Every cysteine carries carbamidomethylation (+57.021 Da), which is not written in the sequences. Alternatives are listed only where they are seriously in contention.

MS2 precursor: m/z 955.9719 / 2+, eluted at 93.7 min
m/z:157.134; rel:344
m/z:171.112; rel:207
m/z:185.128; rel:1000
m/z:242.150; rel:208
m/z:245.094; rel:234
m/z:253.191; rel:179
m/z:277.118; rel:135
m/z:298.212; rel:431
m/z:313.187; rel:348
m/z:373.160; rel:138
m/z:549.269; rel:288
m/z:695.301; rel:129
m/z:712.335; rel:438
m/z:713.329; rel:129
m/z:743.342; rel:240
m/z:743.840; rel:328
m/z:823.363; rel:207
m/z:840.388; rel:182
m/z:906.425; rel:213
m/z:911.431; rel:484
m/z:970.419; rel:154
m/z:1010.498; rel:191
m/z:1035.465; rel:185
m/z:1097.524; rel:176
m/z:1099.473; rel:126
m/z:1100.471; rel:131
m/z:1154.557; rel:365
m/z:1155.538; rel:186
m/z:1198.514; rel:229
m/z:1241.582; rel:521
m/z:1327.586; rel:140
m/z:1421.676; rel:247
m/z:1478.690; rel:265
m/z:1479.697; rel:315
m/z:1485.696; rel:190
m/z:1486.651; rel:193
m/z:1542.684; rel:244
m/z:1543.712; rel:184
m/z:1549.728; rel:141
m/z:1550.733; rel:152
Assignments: 549.27 (y5), 712.34 (y6), 840.39 (y7), 911.43 (y8), 1010.50 (y9), 1097.52 (y10), 1154.56 (y11), 1241.58 (y12), 1485.70 (y14), 743.34 (y14++), 1542.68 (y15), 185.13 (b2), 298.21 (b3), 695.30 (y6-NH3), 823.36 (y7-NH3), 1421.68 (y14-CH4SO), 1478.69 (y15-CH4SO), 1549.73 (y16-CH4SO), 157.13 (a2), 171.11 (int(VA)), 242.15 (int(IAG)), 245.09 (int(PM[Oxidation])), 313.19 (int(AIAG)), 743.84 (y14++ M+1), 1479.70 (y15-CH4SO M+1), 1550.73 (y16-CH4SO M+1)
Peptide matches:
1. IAIAGPM[Oxidation]SGSVAQYGDMVK (secure)
Mods: oxidation on M7
Precursor mass error: +0.8 ppm
Matched intensity: 77%
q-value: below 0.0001
Source protein: Leucine/isoleucine/valine transporter subunit, periplasmic-binding component of ABC superfamily (livK1, Q1LKG9)
Position in protein: 33-51
Order not shown by the fragments: I1-A2, P6-M7, G15-K19

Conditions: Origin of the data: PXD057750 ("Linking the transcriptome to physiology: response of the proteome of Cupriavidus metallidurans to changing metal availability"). Sampled organism(s): Cupriavidus metallidurans CH34. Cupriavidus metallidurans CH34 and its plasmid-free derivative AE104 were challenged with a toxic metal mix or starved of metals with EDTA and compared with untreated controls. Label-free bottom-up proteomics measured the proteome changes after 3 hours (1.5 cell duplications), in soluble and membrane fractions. Conditions of this sample: medium: Tris-buffered mineral salt medium with sodium gluconate. The protease used was trypsin. Fragmentation was carried out by HCD, with Orbitrap Exploris 480 as the instrument.